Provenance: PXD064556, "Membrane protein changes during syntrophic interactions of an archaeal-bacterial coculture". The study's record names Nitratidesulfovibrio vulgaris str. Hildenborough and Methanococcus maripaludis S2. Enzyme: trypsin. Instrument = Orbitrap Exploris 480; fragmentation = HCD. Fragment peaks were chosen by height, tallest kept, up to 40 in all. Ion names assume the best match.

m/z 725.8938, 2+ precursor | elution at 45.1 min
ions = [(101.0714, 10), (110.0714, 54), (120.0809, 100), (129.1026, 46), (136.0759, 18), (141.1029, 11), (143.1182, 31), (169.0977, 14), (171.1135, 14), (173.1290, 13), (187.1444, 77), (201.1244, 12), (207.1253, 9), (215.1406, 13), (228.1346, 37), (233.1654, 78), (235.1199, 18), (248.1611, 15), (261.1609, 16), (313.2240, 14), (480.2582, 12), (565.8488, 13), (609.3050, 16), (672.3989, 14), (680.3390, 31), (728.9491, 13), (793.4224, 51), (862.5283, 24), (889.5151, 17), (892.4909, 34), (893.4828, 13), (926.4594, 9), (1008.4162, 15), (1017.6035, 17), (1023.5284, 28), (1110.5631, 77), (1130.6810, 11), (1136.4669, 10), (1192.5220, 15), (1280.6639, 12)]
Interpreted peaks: 120.0809 imm F, 143.1182 a2, 171.1135 b2, 173.1290 internal IS-CO, 201.1244 internal IS, 228.1346 b3, 480.2582 y4, 609.3050 y5, 680.3390 y6, 793.4224 y7, 892.4909 y8, 1023.5284 y9, 1110.5631 y10, 1280.6639 y12
Putative IDs:
1) GLGISMVIAESFAR - confident
PTMs: none | Calculated monoisotopic mass: 1449.7650 Da | Matched intensity: 45% | Backbone bonds with an ion: 9 of 13 | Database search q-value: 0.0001 | Protein: 3-isopropylmalate dehydratase small subunit (leuD, Q6M0Y2) | Residues: 78-91 | Taxon: Methanococcus maripaludis | Precursor neutral mass: 1449.773 Da